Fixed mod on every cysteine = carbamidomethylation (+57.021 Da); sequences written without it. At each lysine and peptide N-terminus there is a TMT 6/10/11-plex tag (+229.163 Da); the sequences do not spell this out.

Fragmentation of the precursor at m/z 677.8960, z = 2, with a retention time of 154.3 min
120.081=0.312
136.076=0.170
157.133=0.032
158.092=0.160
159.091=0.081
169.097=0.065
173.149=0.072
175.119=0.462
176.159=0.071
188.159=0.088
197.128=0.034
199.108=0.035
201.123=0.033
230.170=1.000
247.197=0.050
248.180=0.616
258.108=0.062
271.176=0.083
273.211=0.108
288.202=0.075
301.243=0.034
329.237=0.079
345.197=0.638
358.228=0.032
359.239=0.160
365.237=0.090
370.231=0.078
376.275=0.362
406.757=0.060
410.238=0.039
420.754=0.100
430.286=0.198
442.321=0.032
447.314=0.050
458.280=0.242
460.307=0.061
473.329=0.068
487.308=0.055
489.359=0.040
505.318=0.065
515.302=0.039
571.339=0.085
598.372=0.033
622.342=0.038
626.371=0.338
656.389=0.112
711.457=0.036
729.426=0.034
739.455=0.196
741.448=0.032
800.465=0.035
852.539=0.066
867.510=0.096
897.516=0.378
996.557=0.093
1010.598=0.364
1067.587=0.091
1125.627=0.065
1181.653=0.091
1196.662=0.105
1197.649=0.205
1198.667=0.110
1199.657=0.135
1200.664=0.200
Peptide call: DLPALQEALR
Chance of being right: 99%
Lower-ranked matches: -
Mods: only the fixed ones | Mass error: -3.3 ppm | Cleavages seen: 9 of 9 | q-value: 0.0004 | Species: Homo sapiens | Order not shown by the fragments: none
Peak labels:
120.081=0.312 ?
136.076=0.170 ?
157.133=0.032 ?
158.092=0.160 y1-17
159.091=0.081 ?
169.097=0.065 internal PA
173.149=0.072 ?
175.119=0.462 y1
176.159=0.071 ?
188.159=0.088 ?
197.128=0.034 ?
199.108=0.035 ?
201.123=0.033 ?
230.170=1.000 whole tag
247.197=0.050 ?
248.180=0.616 ?
258.108=0.062 internal QE
271.176=0.083 y2-17
273.211=0.108 ?
288.202=0.075 y2
301.243=0.034 ?
329.237=0.079 ?
345.197=0.638 b1
358.228=0.032 ?
359.239=0.160 y3
365.237=0.090 ?
370.231=0.078 ?
376.275=0.362 ?
406.757=0.060 ?
410.238=0.039 internal PALQ
420.754=0.100 ?
430.286=0.198 a2
442.321=0.032 ?
447.314=0.050 ?
458.280=0.242 b2
460.307=0.061 ?
473.329=0.068 ?
487.308=0.055 ?
489.359=0.040 ?
505.318=0.065 ?
515.302=0.039 ?
571.339=0.085 ?
598.372=0.033 a4
622.342=0.038 ?
626.371=0.338 b4
656.389=0.112 ?
711.457=0.036 a5
729.426=0.034 y6
739.455=0.196 b5
741.448=0.032 ?
800.465=0.035 y7
852.539=0.066 ?
867.510=0.096 b6
897.516=0.378 y8
996.557=0.093 b7
1010.598=0.364 y9
1067.587=0.091 b8
1125.627=0.065 ?
1181.653=0.091 ?
1196.662=0.105 ?
1197.649=0.205 ?
1198.667=0.110 ?
1199.657=0.135 ?
1200.664=0.200 ?

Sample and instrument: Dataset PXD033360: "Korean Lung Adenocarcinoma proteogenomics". The biological material was derived from Homo sapiens. Conditions of this sample: material: lung tissue; clinical group: never-smoker lung adenocarcinoma without EGFR or ALK alteration; extract: tryptic peptides, high-pH reversed-phase fraction, global proteome; fraction: 18. The protein sample was treated with trypsin for digestion. Peptides were fragmented with HCD and the spectra were recorded on Q Exactive.